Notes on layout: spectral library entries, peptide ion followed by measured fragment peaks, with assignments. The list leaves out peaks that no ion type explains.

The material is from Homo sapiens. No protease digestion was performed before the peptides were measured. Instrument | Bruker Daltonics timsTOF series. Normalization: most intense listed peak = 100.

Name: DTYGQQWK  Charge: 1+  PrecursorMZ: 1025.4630
314.141 (18) [internal-GQQ]  437.169 (13) [b4]  443.231 (24) [y3-H2O]  461.247 (9) [y3]  547.212 (9) [b5-H2O]  548.207 (22) [b5-NH3]  572.279 (21) [y4-NH3]  589.293 (26) [y4]  629.300 (11) [y5-NH3]  646.323 (40) [y5]
675.268 (24) [b6-H2O]  693.279 (87) [b6]  809.384 (19) [y6]  862.330 (17) [b7-NH3]  879.361 (40) [b7]  910.427 (44) [y7]  1007.452 (37) [precursor-H2O]  1008.436 (100) [precursor-NH3]
Confidence in the match: 99%

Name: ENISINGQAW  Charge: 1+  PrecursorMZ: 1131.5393
300.125 (12) [internal-NGQ]  357.178 (8) [b3]  371.162 (20) [internal-NGQA]  404.190 (5) [y3]  444.204 (15) [b4]  461.209 (5) [y4]  539.280 (57) [b5-H2O]  540.273 (39) [b5-NH3]  557.283 (35) [b5]  575.250 (64) [y5]
653.320 (9) [b6-H2O]  654.311 (19) [b6-NH3]  671.327 (45) [b6]  688.336 (23) [y6]  710.331 (41) [b7-H2O]  728.357 (43) [b7]  757.365 (7) [y7-H2O]  758.340 (22) [y7-NH3]  775.370 (39) [y7]  838.401 (28) [b8-H2O]
839.389 (55) [b8-NH3]  856.408 (69) [b8]  857.422 (12) [b8 M+1]  888.454 (12) [y8]  909.439 (26) [b9-H2O]  910.433 (67) [b9-NH3]  927.444 (100) [b9]  1113.537 (13) [precursor-H2O]  1114.514 (38) [precursor-NH3]
Confidence in the match: 99%